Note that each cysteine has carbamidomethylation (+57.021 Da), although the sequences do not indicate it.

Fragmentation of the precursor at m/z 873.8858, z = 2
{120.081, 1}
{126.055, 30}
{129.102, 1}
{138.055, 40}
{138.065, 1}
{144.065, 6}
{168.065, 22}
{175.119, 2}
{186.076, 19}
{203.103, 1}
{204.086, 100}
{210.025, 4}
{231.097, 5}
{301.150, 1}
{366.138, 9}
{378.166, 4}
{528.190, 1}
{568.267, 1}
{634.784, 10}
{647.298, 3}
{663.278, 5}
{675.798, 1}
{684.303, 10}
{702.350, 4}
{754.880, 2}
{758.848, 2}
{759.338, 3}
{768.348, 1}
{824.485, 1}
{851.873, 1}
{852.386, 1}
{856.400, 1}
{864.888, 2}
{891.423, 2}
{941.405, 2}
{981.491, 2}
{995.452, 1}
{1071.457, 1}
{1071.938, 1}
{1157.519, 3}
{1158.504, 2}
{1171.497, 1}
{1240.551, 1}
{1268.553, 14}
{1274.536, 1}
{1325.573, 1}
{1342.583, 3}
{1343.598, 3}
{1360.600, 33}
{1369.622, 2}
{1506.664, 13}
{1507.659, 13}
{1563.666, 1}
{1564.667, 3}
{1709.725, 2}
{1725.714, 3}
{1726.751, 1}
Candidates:
1. TEFTPTEKDEYACR, fairly high
Mods: only the fixed ones | Chemical formula: C74H111N19O28S | Theoretical neutral mass: 1745.7567 Da | Mass error: +0.2 ppm | Explained intensity: 11% | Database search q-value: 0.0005 | Protein's organism: Homo sapiens | Peptide ends: one end was not made by the enzyme | Residues the ladder does not order: T1-E2, T6-E7, K8-C13
Labelled peaks:
120.081 imm(F)
175.119 y1
203.103 a2
231.097 b2
378.166 b3
634.784 y10^2+
758.848 y12^2+
864.888 p-H2O^2+
941.405 y7
1171.497 y9
1268.553 y10
1369.622 y11

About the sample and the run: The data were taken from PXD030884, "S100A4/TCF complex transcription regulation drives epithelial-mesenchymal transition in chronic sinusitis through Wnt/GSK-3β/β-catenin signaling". Sample species: Homo sapiens. Proteins were digested with trypsin. Fragmentation was carried out by HCD, with Q Exactive HF as the instrument.